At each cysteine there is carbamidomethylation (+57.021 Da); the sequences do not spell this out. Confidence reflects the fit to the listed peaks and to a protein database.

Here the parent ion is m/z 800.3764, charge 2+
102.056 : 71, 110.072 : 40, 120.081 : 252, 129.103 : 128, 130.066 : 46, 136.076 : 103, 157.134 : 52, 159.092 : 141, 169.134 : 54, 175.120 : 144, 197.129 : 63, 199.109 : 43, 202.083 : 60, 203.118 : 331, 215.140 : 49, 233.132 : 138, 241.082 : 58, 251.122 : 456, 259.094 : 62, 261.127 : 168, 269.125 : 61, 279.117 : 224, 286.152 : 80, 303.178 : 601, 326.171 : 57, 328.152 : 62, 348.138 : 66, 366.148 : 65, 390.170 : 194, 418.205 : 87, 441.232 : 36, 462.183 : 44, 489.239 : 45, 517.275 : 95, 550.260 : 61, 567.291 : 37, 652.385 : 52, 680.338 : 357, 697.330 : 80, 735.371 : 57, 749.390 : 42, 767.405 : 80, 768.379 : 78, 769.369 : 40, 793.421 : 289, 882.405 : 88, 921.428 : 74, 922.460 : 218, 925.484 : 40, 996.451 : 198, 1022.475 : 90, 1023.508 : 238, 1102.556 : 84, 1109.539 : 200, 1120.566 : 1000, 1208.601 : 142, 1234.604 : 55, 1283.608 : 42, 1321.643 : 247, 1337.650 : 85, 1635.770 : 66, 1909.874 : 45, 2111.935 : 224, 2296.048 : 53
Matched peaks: [(102.056, "immonium E"), (120.081, "immonium F"), (136.076, "immonium Y"), (175.120, "y(1)+"), (199.109, "int(PT)"), (202.083, "int(SN)"), (251.122, "a(2)+"), (279.117, "b(2)+"), (286.152, "y(2)-NH3+"), (303.178, "y(2)+"), (328.152, "int(PTE)"), (348.138, "b(3)-H2O+"), (366.148, "b(3)+"), (418.205, "y(3)+"), (462.183, "b(4)-H2O+"), (517.275, "y(4)+"), (680.338, "y(5)+"), (793.421, "y(6)+"), (922.460, "y(7)+"), (1023.508, "y(8)+"), (1102.556, "y(9)-H2O+"), (1120.566, "y(9)+"), (1234.604, "y(10)+"), (1321.643, "y(11)+")]
Suggested sequence: FMSNPTEIYVDQR - 99%
PTMs: none
Elemental formula: C70H106N18O23S
Calculated mass: 1598.7399 Da
Mass error: -1.0 ppm
Matched intensity: 58%
Protein's organism: Trypanosoma brucei
Neutral mass: 1598.738 Da
Order not fixed by the main ion series: F1-M2

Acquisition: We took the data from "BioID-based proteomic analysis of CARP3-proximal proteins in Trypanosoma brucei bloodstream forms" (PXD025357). The sample was prepared from Trypanosoma brucei. Conditions of this sample: material: cells; time: bloodstream form. Digest: trypsin. The data come from Q Exactive. The peak lists were processed by MaxQuant, which moves fragments of known charge to their 1+ m/z.